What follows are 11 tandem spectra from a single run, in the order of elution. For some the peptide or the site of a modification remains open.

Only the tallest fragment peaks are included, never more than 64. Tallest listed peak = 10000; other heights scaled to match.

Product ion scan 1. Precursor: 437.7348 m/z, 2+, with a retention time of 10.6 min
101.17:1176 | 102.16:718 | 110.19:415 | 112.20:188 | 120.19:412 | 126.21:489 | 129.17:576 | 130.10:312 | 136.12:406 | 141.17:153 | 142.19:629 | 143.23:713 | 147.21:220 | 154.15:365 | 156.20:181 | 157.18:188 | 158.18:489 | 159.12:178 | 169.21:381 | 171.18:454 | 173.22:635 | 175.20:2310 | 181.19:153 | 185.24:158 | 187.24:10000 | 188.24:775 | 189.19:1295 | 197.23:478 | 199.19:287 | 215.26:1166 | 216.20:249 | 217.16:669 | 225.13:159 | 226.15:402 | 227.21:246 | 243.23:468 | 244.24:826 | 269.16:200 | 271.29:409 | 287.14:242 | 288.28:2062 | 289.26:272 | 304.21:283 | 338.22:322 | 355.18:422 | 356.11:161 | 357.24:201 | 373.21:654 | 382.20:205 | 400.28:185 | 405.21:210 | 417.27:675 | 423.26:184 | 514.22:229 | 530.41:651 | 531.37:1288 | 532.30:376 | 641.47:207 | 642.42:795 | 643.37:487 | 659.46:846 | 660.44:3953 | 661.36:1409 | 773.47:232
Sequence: TLENELR
Match probability: 0.55
Runners-up: TIENEIR 0.45
The sequence fits with Ile and with Leu.
Peak labels (best match): 187.24 = a2, 660.44 = y5, 175.20 = y1, 288.28 = y2, 661.36 = y5 iso1, 531.37 = y4, 215.26 = b2, 642.42 = y5-H2O, 417.27 = y3, 158.18 = y1-NH3, 197.23 = b2-H2O, 271.29 = y2-NH3, 532.30 = y4 iso1, 773.47 = y6

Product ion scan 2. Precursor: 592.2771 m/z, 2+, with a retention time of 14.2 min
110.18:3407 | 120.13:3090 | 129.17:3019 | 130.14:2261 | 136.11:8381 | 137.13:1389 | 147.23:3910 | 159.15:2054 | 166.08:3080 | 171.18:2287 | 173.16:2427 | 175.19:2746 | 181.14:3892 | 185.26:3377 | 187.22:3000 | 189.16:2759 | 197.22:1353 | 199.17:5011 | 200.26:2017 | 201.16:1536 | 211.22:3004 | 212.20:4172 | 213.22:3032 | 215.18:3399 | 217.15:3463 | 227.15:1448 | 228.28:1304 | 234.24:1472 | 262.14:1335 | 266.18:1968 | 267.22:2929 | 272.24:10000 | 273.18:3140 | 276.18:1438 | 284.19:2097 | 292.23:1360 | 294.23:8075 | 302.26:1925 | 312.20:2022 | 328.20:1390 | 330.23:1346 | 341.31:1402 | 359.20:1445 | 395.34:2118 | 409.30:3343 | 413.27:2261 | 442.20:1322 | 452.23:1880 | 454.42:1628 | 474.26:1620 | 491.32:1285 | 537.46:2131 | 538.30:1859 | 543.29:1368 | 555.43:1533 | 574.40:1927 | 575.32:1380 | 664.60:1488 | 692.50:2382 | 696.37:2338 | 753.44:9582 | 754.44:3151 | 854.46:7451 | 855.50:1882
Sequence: ESLTGGTEDFK
Match probability: 0.99
Peak labels: 753.44 = y7, 294.23 = y2, 854.46 = y8, 199.17 = b2-H2O, 147.23 = y1, 217.15 = b2, 409.30 = y3, 754.44 = y7 iso1, 120.13 = imm F, 129.17 = y1-H2O, 189.16 = a2, 696.37 = y6, 413.27 = b4-H2O, 312.20 = b3-H2O, 302.26 = a3, 855.50 = y8 iso1, 538.30 = y4, 276.18 = y2-H2O, 330.23 = b3

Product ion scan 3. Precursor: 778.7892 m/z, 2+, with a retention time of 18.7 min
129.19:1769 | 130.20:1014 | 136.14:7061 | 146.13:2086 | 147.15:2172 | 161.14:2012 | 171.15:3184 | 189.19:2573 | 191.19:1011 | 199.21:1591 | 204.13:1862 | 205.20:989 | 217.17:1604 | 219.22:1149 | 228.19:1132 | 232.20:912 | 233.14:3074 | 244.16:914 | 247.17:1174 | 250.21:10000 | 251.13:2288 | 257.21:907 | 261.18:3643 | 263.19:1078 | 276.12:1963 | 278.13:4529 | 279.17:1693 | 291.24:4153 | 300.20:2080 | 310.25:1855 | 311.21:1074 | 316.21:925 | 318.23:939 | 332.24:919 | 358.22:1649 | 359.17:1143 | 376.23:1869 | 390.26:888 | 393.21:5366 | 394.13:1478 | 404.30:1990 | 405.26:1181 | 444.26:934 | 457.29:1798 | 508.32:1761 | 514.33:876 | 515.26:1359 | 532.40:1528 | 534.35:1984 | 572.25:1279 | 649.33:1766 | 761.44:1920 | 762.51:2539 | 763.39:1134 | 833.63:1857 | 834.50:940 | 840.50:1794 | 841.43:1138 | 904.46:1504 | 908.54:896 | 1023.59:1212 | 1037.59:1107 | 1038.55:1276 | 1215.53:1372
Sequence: NYDMESNMDM(+15.99)YK
Match probability: 0.98
Peak labels: 250.21 = a2, 136.14 = imm Y, 393.21 = b3, 278.13 = b2, 261.18 = b2-NH3, 147.15 = y1, 376.23 = b3-NH3, 310.25 = y2, 457.29 = y3, 129.19 = y1-H2O, 904.46 = y7, 394.13 = b3 iso1, 572.25 = y4

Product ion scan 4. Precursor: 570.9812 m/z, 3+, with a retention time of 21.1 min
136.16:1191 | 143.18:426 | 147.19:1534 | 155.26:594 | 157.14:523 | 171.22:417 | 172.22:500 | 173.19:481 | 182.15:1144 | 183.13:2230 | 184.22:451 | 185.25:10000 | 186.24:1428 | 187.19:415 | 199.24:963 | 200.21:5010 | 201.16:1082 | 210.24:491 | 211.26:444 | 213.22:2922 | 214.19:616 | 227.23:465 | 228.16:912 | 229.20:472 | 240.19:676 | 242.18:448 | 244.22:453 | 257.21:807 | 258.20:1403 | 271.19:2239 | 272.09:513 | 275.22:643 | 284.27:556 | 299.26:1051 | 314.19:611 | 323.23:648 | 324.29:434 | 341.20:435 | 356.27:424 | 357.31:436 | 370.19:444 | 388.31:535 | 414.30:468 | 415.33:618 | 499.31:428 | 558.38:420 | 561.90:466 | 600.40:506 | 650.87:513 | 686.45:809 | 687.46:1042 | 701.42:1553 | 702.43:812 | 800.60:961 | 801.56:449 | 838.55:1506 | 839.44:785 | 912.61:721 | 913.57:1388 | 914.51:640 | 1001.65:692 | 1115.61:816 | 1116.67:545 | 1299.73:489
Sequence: LVAQALNYHGQQLQK
Match probability: 0.99
Peak labels: 185.25 = a2, 213.22 = b2, 701.42 = y6, 147.19 = y1, 838.55 = y7, 258.20 = y2-NH3, 136.16 = imm Y, 1115.61 = y9, 702.43 = y6 iso1, 257.21 = y2-H2O, 839.44 = y7 iso1, 1001.65 = y8, 275.22 = y2, 284.27 = b3, 1116.67 = y9 iso1, 388.31 = y3, 1299.73 = y11, 499.31 = y4-NH3, 558.38 = y9++

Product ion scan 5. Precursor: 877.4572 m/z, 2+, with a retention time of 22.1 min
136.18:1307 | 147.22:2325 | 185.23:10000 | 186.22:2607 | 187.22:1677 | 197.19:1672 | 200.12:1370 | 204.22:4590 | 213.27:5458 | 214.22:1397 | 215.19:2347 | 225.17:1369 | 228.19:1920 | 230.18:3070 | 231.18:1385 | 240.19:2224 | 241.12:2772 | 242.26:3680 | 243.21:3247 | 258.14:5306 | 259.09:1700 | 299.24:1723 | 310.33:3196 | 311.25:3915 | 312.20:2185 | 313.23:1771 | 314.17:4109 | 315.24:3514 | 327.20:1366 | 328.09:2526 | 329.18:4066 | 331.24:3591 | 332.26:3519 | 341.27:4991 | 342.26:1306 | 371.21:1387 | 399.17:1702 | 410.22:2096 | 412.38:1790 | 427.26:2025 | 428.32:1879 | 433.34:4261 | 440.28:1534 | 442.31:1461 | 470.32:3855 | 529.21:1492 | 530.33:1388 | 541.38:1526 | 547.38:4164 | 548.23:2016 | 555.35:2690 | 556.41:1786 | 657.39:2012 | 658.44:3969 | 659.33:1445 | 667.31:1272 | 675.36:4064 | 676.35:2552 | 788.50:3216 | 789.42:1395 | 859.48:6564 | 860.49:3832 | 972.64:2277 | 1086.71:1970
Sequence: LTIVQNDDNSVHITGK
Match probability: 0.90
Peak labels: 204.22 = y2, 310.33 = b3-H2O, 555.35 = y5 or b5, 328.09 = b3, 215.19 = b2, 147.22 = y1, 427.26 = b4, 399.17 = a4, 197.19 = b2-H2O

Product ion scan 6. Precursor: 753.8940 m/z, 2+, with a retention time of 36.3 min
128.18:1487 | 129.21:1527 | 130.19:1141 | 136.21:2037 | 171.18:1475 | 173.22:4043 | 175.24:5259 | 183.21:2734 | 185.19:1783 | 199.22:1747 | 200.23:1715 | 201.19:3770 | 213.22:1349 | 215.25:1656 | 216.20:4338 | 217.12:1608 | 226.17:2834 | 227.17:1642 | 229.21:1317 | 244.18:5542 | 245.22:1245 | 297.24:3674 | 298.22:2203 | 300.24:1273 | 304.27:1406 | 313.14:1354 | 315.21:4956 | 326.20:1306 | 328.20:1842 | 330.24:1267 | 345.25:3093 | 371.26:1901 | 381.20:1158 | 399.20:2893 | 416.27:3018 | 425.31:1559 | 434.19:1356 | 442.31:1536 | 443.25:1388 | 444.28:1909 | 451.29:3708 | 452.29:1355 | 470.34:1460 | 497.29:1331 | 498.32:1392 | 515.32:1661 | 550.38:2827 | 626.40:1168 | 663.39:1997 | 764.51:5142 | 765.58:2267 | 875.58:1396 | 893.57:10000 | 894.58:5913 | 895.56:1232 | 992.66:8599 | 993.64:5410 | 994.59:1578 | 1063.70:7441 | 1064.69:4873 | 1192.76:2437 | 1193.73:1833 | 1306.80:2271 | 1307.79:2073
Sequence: VTNEAVETLVFER
Match probability: 0.99
Peak labels: 893.57 = y7, 992.66 = y8, 1063.70 = y9, 894.58 = y7 iso1, 993.64 = y8 iso1, 175.24 = y1, 764.51 = y6, 315.21 = b3, 1064.69 = y9 iso1, 173.22 = a2, 201.19 = b2, 451.29 = y3, 297.24 = b3-H2O, 416.27 = a4, 550.38 = y4, 183.21 = b2-H2O, 1192.76 = y10, 1306.80 = y11, 765.58 = y6 iso1, 1307.79 = y11 iso1, 663.39 = y5, 444.28 = b4, 1193.73 = y10 iso1, 515.32 = b5, 304.27 = y2, 875.58 = y7-H2O, 498.32 = b5-NH3, 452.29 = y3 iso1, 497.29 = b5-H2O

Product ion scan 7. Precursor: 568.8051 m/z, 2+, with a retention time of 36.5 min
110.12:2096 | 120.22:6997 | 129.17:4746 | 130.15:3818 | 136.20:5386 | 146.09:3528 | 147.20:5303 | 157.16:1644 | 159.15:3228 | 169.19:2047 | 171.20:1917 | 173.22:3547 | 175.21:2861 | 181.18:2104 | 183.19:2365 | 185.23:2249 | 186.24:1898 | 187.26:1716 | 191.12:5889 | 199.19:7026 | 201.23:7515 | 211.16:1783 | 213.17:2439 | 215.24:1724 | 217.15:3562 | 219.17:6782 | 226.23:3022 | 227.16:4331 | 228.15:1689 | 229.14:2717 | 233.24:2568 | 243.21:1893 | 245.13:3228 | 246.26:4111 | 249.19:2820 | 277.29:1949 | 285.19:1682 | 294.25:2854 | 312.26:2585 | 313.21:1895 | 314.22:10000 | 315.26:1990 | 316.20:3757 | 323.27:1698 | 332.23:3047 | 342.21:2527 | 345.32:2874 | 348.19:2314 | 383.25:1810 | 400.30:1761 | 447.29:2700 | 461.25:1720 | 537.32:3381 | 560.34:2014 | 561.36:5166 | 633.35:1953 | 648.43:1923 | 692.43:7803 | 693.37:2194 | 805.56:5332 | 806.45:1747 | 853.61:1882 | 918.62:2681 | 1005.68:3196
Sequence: MSLLMSEVVK
Match probability: 0.99
Peak labels: 314.22 = b3-H2O, 692.43 = y6, 201.23 = b2-H2O, 219.17 = b2, 191.12 = a2, 805.56 = y7, 147.20 = y1, 561.36 = y5, 129.17 = y1-H2O, 246.26 = y2, 1005.68 = y9, 332.23 = b3, 345.32 = y3, 918.62 = y8, 693.37 = y6 iso1, 806.45 = y7 iso1

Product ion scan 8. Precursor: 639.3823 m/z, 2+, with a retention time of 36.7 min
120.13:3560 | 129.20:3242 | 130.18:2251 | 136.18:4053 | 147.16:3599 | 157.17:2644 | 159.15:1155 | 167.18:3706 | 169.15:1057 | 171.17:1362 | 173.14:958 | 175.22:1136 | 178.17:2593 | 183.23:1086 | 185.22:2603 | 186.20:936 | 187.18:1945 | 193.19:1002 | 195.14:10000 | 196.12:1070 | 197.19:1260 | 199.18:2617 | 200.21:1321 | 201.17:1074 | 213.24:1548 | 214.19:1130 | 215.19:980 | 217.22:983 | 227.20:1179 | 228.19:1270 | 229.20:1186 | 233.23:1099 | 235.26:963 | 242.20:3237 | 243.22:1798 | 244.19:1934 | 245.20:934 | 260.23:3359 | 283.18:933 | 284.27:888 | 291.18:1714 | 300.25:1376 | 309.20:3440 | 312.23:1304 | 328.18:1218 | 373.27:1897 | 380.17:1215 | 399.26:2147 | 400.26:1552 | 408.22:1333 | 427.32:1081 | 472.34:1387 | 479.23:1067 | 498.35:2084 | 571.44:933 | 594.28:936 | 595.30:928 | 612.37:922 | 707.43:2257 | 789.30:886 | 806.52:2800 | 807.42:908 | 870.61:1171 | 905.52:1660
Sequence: GHNVADIVVILK
Match probability: 0.99
Peak labels: 195.14 = b2, 167.18 = a2, 147.16 = y1, 309.20 = b3, 260.23 = y2, 129.20 = y1-H2O, 242.20 = y2-H2O, 806.52 = b8, 707.43 = b7, 373.27 = y3, 291.18 = b3-H2O, 905.52 = b9, 472.34 = y4, 408.22 = b4, 380.17 = a4, 870.61 = y8, 479.23 = b5, 594.28 = b6, 571.44 = y5, 807.42 = b8 iso1

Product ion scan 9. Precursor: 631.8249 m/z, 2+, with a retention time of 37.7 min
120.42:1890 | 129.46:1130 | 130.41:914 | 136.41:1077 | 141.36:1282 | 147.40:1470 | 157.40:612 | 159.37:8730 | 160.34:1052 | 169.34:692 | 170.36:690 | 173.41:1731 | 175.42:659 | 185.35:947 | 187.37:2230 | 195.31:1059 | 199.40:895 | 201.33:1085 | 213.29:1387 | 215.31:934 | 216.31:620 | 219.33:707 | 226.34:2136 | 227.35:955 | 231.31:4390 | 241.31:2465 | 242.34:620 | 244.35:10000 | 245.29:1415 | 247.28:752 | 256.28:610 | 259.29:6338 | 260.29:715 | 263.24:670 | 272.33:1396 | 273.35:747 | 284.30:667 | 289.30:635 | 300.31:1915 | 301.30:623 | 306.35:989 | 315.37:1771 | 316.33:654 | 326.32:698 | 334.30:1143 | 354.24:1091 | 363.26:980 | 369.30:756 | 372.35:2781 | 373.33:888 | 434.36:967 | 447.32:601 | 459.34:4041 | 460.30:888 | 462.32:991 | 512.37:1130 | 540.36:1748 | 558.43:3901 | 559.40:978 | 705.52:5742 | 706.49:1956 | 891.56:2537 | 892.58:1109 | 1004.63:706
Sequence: EELWFVSGAPK
Match probability: 0.99
Peak labels: 244.35 = y2, 159.37 = imm W, 259.29 = b2, 705.52 = y7, 231.31 = a2, 459.34 = y5, 558.43 = y6 or b4, 372.35 = b3 or y4, 891.56 = b7 or y8, 241.31 = b2-H2O, 226.34 = y2-H2O, 706.49 = y7 iso1, 315.37 = y3, 540.36 = b4-H2O, 147.40 = y1, 354.24 = b3-H2O, 460.30 = y5 iso1, 1004.63 = y9

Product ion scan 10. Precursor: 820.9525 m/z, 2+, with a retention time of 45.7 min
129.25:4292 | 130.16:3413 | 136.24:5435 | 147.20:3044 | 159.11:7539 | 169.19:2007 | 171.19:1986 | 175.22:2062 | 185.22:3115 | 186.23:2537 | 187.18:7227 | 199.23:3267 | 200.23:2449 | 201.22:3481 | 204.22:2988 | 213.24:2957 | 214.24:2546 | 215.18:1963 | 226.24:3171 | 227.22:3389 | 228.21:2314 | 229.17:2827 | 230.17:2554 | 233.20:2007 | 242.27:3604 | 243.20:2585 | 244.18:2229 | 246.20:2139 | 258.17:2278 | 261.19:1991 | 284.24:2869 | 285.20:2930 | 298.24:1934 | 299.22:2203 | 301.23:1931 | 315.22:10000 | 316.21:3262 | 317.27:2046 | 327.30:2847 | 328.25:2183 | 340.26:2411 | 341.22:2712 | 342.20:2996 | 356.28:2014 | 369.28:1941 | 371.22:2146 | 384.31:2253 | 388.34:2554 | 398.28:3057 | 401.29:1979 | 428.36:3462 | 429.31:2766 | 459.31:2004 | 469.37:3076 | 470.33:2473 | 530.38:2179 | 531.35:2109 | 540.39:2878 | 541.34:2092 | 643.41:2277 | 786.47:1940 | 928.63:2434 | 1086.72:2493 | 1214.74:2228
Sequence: DAQLQSAAAAALAAAAVK
Match probability: 0.99
Peak labels: 315.22 = b3, 159.11 = a2, 187.18 = b2, 129.25 = y1-H2O, 428.36 = b4, 147.20 = y1, 229.17 = y2-NH3, 388.34 = y4, 643.41 = b6 or y7, 299.22 = y3-H2O, 530.38 = y6, 371.22 = y4-NH3, 246.20 = y2, 169.19 = b2-H2O, 459.31 = y5, 298.24 = b3-NH3

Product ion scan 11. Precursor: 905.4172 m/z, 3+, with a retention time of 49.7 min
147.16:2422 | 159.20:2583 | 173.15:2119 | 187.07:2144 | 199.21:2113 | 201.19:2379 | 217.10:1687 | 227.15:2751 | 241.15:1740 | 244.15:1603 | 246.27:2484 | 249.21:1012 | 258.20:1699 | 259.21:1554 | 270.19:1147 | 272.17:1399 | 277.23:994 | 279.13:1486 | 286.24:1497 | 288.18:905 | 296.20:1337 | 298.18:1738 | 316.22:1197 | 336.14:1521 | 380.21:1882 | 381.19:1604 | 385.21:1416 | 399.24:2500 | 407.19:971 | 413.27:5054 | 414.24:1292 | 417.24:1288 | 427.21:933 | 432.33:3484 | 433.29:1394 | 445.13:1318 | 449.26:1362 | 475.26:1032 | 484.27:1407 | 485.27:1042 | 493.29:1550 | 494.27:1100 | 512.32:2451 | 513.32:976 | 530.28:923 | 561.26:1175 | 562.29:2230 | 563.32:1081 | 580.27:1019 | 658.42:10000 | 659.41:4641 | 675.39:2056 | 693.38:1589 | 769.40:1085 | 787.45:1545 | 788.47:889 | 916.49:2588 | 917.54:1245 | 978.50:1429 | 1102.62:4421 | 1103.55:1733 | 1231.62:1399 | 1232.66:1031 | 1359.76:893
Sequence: ISLSEYIGDVYDGAEGEEEPEWVK
Match probability: 0.99
Peak labels: 658.42 = y5, 659.41 = y5 iso1, 1102.62 = y9, 432.33 = y3, 916.49 = y7, 159.20 = imm W, 246.27 = y2, 512.32 = b5-H2O, 147.16 = y1, 201.19 = b2, 173.15 = a2, 675.39 = b6-H2O, 1103.55 = y9 iso1, 693.38 = b6, 787.45 = y6, 286.24 = a3, 978.50 = b9, 1231.62 = y10, 433.29 = y3 iso1, 296.20 = b3-H2O, 917.54 = y7 iso1, 561.26 = y4, 769.40 = y6-H2O, 1232.66 = y10 iso1, 513.32 = b5-H2O iso1, 530.28 = b5, 1359.76 = y12

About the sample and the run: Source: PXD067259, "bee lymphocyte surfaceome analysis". The sample under study is from Apis mellifera. Sample details: material: hemocytes; extract: cell-surface tryptic shaving peptides. The protease used was trypsin. Spectra were acquired by HCD fragmentation; the instrument was Orbitrap Exploris 240. Fragment masses are of low resolution, good to about 0.5 m/z.